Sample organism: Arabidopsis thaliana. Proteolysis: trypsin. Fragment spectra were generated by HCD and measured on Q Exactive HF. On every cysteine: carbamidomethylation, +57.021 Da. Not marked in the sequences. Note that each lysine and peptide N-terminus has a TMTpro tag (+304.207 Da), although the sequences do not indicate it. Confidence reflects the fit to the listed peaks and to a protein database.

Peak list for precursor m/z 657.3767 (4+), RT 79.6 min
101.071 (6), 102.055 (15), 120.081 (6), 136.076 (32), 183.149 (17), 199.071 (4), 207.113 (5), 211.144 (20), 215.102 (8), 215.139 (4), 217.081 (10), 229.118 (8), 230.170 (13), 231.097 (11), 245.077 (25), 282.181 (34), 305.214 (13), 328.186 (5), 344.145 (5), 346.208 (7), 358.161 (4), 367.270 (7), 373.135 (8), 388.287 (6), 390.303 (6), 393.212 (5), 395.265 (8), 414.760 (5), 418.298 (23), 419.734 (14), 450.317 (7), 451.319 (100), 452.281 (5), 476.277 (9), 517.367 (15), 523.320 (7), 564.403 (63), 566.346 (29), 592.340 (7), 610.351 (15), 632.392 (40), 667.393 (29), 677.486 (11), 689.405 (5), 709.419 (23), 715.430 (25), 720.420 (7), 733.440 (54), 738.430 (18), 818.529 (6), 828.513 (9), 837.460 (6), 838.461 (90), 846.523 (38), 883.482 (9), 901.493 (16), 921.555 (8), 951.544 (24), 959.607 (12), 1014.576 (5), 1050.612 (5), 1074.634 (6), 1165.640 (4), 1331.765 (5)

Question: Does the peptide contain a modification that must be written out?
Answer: No reportable modification.

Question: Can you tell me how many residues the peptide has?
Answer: Residues: 18.

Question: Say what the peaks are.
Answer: 451.319 y1+ +K, 566.346 y2+ +D, 667.393 y3+ +T, 738.430 y4+ +A, 901.493 y5+ +Y, 1014.576 y6+ +I, 418.298 b1+ +I, 517.367 b2+ +V, 632.392 b3+ +D, 733.440 b4+ +T, 846.523 b5+ +L, 959.607 b6+ +I, 1074.634 b7+ +D, 720.420 y4-H2O+, 883.482 y5-H2O+, 715.430 b4-H2O+, 828.513 b5-H2O+, 390.303 a1+, 818.529 a5+, 183.149 internal PL-CO, 199.071 internal DT-H2O, 211.144 internal PL, 215.102 internal VD, 215.139 internal TL, 217.081 internal DT, 229.118 internal ID, 245.077 internal DE, 282.181 internal PLA, 358.161 internal IDE, 373.135 internal DEQ, 395.265 internal PLAI, 101.071 imm(Q), 102.055 imm(E), 136.076 imm(Y), 305.214 cleaved tag

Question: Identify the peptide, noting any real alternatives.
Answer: IVDTLIDEQPLAIYATDK
Estimated probability: 99%
Alternative assignments: none close